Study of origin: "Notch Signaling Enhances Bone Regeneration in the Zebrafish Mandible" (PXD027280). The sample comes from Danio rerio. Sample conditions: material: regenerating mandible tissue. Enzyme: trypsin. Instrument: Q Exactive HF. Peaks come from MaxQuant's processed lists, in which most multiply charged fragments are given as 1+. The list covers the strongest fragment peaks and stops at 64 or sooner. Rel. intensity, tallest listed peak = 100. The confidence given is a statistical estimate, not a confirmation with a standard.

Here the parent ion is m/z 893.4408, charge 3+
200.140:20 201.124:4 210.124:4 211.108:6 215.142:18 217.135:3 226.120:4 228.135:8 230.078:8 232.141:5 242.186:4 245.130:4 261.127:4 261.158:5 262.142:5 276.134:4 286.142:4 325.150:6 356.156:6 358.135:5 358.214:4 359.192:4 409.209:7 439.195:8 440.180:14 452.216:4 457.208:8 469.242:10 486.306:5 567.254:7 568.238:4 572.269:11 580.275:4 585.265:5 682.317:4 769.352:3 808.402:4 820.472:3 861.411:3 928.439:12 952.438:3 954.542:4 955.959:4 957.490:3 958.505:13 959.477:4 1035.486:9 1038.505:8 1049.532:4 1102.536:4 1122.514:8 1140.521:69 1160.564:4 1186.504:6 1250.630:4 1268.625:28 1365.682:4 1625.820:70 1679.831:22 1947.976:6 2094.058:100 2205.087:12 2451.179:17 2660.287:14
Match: QVNDQPSGNLPFLKPDDIQYFDK (confidence 99%)
PTMs: none | Elemental formula: C121H180N30O39 | Precursor error: -0.7 ppm | Explained intensity: 76% | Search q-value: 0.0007 | Species: Danio rerio | Precursor neutral mass: 2677.301 Da | Order not shown by the fragments: Q1-V2, N3-D4, G8-L10, P11-L13, P15-D16, D17-Q19, D22-K23
Matched peaks:
- 262.14: y2
- 409.21: y3
- 572.27: y4
- 928.44: y7
- 1140.52: y9
- 1268.63: y10
- 1625.82: y13
- 2094.06: y18
- 2451.18: y21
- 228.14: b2
- 457.21: b4
- 585.27: b5
- 682.32: b6
- 769.35: b7
- 1122.51: y9-H2O
- 1250.63: y10-H2O
- 2205.09: y19-NH3
- 1160.56: y20-NH3(2+)
- 210.12: b2-H2O
- 211.11: b2-NH3
- 325.15: b3-NH3
- 439.20: b4-H2O
- 440.18: b4-NH3
- 567.25: b5-H2O
- 568.24: b5-NH3
- 1035.49: b10-H2O
- 200.14: a2
- 217.14: internal PF-CO
- 226.12: internal QP
- 230.08: internal ND
- 242.19: internal LK
- 245.13: internal PF
- 261.16: internal FL
- 356.16: internal PSGN
- 358.14: internal NDQ
- 358.21: internal LPF
- 469.24: internal PSGNL
- 486.31: internal PFLK